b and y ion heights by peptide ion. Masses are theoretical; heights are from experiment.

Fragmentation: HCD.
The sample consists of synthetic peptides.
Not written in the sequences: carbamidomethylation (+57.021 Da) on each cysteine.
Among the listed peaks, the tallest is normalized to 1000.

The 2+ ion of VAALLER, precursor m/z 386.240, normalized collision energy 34
mz:171.113 int:486 = b2,
mz:175.119 int:1000 = y1,
mz:242.150 int:86 = b3,
mz:265.668 int:25 = y4++,
mz:304.162 int:75 = y2,
mz:417.246 int:310 = y3,
mz:530.330 int:260 = y4,
mz:601.367 int:774 = y5,
mz:672.404 int:606 = y6

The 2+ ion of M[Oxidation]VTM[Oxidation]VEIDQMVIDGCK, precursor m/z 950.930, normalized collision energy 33
mz:147.113 int:543 = y1,
mz:247.111 int:1000 = b2,
mz:348.159 int:908 = b3,
mz:364.165 int:112 = y3,
mz:495.194 int:224 = b4,
mz:1422.668 int:164 = b12

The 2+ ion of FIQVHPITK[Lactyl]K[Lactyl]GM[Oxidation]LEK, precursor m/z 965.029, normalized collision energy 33
mz:147.113 int:271 = y1,
mz:261.160 int:222 = b2,
mz:276.155 int:149 = y2,
mz:389.218 int:1000 = b3,
mz:389.239 int:85 = y3,
mz:488.287 int:248 = b4,
mz:593.296 int:181 = y5,
mz:625.346 int:364 = b5,
mz:721.390 int:124 = y11++,
mz:1094.576 int:150 = y8,
mz:1207.660 int:120 = y9,
mz:1304.713 int:632 = y10,
mz:1441.772 int:135 = y11